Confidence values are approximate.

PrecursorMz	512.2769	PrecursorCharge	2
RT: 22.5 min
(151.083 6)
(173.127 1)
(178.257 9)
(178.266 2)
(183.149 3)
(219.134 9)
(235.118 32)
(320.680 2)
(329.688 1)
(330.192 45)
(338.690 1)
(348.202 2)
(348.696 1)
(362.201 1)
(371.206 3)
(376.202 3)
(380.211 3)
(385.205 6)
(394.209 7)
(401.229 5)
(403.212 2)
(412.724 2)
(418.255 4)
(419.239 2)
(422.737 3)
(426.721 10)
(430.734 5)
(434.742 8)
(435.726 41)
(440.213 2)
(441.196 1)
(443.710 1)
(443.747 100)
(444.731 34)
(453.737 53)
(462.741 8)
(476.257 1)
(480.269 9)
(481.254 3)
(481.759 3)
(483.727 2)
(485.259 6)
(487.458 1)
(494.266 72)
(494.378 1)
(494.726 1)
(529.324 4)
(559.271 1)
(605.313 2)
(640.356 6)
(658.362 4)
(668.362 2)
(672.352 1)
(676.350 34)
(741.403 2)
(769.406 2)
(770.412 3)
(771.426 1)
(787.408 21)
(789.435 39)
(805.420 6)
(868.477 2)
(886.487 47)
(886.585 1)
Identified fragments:
| m/z | ion |
|---|---|
| 219.134 | y2+ |
| 235.118 | b2+ |
| 329.688 | b6-H2O++ |
| 330.192 | b3-H2O+ |
| 338.690 | b6++ |
| 348.202 | b3+ |
| 394.209 | b7-H2O++ |
| 401.229 | b4-H2O+ |
| 403.212 | b7++ |
| 419.239 | b4+ |
| 434.742 | y8-H2O++ |
| 443.747 | y8++ |
| 444.731 | b8-H2O++ |
| 453.737 | b8++ |
| 529.324 | b5-H2O+ |
| 605.313 | y5+ |
| 658.362 | b6-H2O+ |
| 668.362 | internal PIAKEE |
| 676.350 | y6+ |
| 771.426 | y7-H2O+ |
| 787.408 | b7-H2O+ |
| 789.435 | y7+ |
| 805.420 | b7+ |
| 868.477 | y8-H2O+ |
| 886.487 | y8+ |
Peptide call: HPIAKEETV (prob. 99%)
Calculated mass: 1022.5397 Da
Precursor mass error: -0.4 ppm
Protein: Versican core protein (VCAN, P13611)
Location: 1946-1954
Species: Homo sapiens
Observed mass: 1022.539 Da
Order not shown by the fragments: K5-E6

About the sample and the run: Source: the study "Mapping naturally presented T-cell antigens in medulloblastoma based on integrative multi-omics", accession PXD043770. The analysed material came from Homo sapiens. Recorded for this sample: material: brain tumor tissue; clinical group: medulloblastoma; extract: HLA class I immunoprecipitation (W6/32). The experiment did not involve protease digestion of the sample. MS/MS on Orbitrap Fusion Lumos, fragmentation by CID.